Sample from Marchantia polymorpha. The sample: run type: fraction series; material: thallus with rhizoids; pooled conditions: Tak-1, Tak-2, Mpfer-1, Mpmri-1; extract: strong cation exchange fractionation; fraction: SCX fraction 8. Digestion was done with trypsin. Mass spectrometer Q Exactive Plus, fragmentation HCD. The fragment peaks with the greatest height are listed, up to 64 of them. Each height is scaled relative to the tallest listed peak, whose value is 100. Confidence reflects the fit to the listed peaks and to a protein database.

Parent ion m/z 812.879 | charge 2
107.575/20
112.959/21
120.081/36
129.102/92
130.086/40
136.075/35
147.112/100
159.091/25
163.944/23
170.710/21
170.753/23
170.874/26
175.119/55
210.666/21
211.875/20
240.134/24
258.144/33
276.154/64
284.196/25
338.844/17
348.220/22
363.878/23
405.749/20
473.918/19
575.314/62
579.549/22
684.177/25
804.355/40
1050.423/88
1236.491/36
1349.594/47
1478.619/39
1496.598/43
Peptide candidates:
- KGQEEYAEDWLEK 90%
Elemental formula: C72H105N17O26
Monoisotopic mass: 1623.7417 Da
Intensity explained: 58%
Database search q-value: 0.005
Protein match: Alpha-1,4 glucan phosphorylase (AXG93_1335s1250, A0A176W7D3)
Protein's organism: Marchantia polymorpha
Neutral mass: 1623.743 Da
Stretches of unproven order: K1-D9
Peaks accounted for:
m/z 129.10: y1-H2O+
m/z 130.09: y1-NH3+
m/z 136.08: imm Y
m/z 147.11: y1+
m/z 159.09: imm W
m/z 258.14: y2-H2O+
m/z 276.15: y2+
m/z 575.31: y4+
m/z 804.36: parent-NH3++
m/z 1050.42: b9+
m/z 1236.49: b10+
m/z 1349.59: b11+
m/z 1478.62: b12+